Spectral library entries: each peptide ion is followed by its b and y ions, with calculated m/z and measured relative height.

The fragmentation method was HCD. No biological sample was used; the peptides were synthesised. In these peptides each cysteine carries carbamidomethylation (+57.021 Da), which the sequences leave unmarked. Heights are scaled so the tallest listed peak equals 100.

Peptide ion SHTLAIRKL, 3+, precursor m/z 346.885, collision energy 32
132.102 11 y1
225.098 94 b2
260.197 8 y2
300.713 7 y5²⁺
326.146 32 b3
357.255 6 y6²⁺
390.230 4 b7²⁺
416.298 33 y3
439.230 6 b4
454.277 2 b8²⁺
529.382 41 y4
600.419 100 y5
713.503 13 y6
814.551 5 y7

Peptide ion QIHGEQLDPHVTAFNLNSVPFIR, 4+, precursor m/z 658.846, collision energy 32
175.119 12 y1
218.139 4 y3²⁺
242.150 4 b2
266.666 14 y4²⁺
379.209 7 b3
435.271 5 y3
473.279 3 y8²⁺
532.324 100 y4
578.281 4 b10²⁺
627.815 3 b11²⁺
647.351 6 y17³⁺
678.339 3 b12²⁺
693.331 3 b6
713.857 10 b13²⁺
718.425 20 y6
739.412 3 y13²⁺
787.392 10 b14²⁺
832.468 16 y7
844.413 19 b15²⁺
900.955 4 b16²⁺
921.442 19 b8
945.552 3 y8

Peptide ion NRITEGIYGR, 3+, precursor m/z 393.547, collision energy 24
175.119 7 y1
198.106 8 y3²⁺
232.140 19 y2
243.145 1 b4²⁺
254.648 3 y4²⁺
271.151 7 b2
307.666 1 b5²⁺
336.177 4 b6²⁺
384.235 18 b3
395.204 100 y3
485.283 11 b4
508.288 11 y4
565.309 29 y5
614.326 11 b5
671.347 63 b6
694.352 6 y6
784.431 9 b7

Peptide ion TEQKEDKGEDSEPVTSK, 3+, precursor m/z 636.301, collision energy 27
231.098 95 b2
234.145 56 y2
335.193 43 y3
359.156 30 b3
531.314 100 y5
580.757 91 b10²⁺
588.791 39 y11²⁺
688.794 86 b12²⁺
710.826 85 y13²⁺
747.388 55 y7
774.873 94 y14²⁺
786.855 37 b14²⁺
837.379 45 b15²⁺
838.902 100 y15²⁺
862.415 56 y8
1048.479 51 y10

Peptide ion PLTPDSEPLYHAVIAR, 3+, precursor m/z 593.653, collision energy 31
175.119 7 y1
211.144 66 b2
246.156 3 y2
312.192 40 b3
333.706 13 y6²⁺
359.240 6 y3
415.238 8 y7²⁺
458.309 15 y4
471.780 1 y8²⁺
520.306 45 y9²⁺
524.271 2 b5
529.346 27 y5
584.827 4 y10²⁺
611.304 2 b6
625.806 1 b11²⁺
628.343 19 y11²⁺
661.325 1 b12²⁺
666.405 32 y6
685.857 20 y12²⁺
710.859 1 b13²⁺
734.383 100 y13²⁺
740.346 8 b7
767.401 1 b14²⁺
784.907 43 y14²⁺
829.468 20 y7
841.449 7 y15²⁺
942.552 6 y8
950.483 3 b9
1039.605 61 y9
1113.546 1 b10
1168.647 4 y10
1255.679 5 y11
1370.706 3 y12
1467.759 1 y13

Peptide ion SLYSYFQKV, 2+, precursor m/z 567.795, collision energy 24
118.086 2 y1
201.123 42 b2
246.181 12 y2
342.689 1 y5²⁺
364.187 11 b3
374.240 4 y3
451.219 5 b4
467.737 33 y7²⁺
509.256 3 b8²⁺
521.308 11 y4
524.279 2 y8²⁺
614.282 1 b5
684.372 17 y5
761.350 2 b6
771.404 44 y6
889.409 4 b7
934.467 100 y7
1017.504 3 b8
1047.551 1 y8